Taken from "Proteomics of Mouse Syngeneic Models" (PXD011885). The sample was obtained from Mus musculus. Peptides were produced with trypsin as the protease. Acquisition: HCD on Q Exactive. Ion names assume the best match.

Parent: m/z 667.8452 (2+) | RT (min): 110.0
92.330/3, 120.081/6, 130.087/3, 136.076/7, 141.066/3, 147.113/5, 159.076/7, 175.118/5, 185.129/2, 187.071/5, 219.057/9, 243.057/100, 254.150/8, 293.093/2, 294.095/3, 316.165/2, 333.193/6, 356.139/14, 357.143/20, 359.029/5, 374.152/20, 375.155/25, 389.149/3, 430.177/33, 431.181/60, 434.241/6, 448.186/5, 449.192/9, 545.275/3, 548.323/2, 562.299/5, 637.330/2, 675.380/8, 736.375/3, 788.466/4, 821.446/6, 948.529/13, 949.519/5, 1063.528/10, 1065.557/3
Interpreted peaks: 147.113 y1; 333.193 y2; 434.241 y3; 562.299 y4; 675.380 y5; 788.466 y6; 1063.528 y8; 159.076 b2; 130.087 y1-NH3; 316.165 y2-NH3; 545.275 y4-NH3; 141.066 b2-H2O; 254.150 b3-H2O
Top hit: GTLDC(cam)LLQTWK 0.99
Mods: carbamidomethylation on C5
Calculated monoisotopic mass: 1333.6700 Da
Share of listed intensity explained: 15%
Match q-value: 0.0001
From protein: Kidney mitochondrial carrier protein 1 (Slc25a30, Q9CR58)
Location: 244-254
Protein's organism: Mus musculus